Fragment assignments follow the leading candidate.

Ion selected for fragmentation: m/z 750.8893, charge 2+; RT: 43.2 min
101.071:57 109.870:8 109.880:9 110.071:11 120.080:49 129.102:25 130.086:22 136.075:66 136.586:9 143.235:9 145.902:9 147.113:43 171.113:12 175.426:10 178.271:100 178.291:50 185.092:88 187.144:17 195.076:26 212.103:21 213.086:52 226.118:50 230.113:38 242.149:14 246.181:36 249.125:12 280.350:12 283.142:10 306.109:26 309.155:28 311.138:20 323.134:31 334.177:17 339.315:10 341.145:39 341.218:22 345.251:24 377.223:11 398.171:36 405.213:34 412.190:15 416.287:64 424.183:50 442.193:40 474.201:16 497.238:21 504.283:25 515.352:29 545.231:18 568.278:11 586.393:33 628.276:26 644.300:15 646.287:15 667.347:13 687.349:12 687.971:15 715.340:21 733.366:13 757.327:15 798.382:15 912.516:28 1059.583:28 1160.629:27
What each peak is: 147.113 = y1; 246.181 = y2; 345.251 = y3; 416.287 = y4; 515.352 = y5; 586.393 = y6; 912.516 = y8; 1059.583 = y9; 1160.629 = y10; 213.086 = b2; 341.145 = b3; 442.193 = b4; 129.102 = y1-H2O; 130.086 = y1-NH3; 195.076 = b2-H2O; 323.134 = b3-H2O; 424.183 = b4-H2O; 185.092 = a2; 171.113 = int AV; 212.103 = int QT-H2O; 226.118 = int PQ; 230.113 = int QT; 242.149 = int AVA; 249.125 = int TF; 283.142 = int FY-CO; 311.138 = int FY; 334.177 = int YAV; 341.218 = int AVAV; 398.171 = int YYA; 405.213 = int YAVA; 474.201 = int FYY; 497.238 = int YYAV; 101.071 = Q immonium; 120.080 = F immonium; 136.075 = Y immonium
Hits: {"DPQTFYYAVAVVK": 0.99}
Chemical formula: C72H105N15O20 | Calculated monoisotopic mass: 1499.7660 Da | Backbone bonds with an ion: 10 of 12 | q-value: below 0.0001 | From protein: Serotransferrin (TF, P02787) | Species: Homo sapiens | Neutral mass: 1499.764 Da | Peptide ends: one end was not made by the enzyme | Stretches of unproven order: D1-P2

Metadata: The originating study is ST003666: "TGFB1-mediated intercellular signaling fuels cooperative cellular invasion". Taxonomy: Homo sapiens. Conditions of this sample: material: conditioned medium; strain: leader subpopulation. Enzymatic digestion was performed using trypsin. Note that the data were acquired on Thermo Orbitrap Fusion Lumos Tribrid with HCD fragmentation.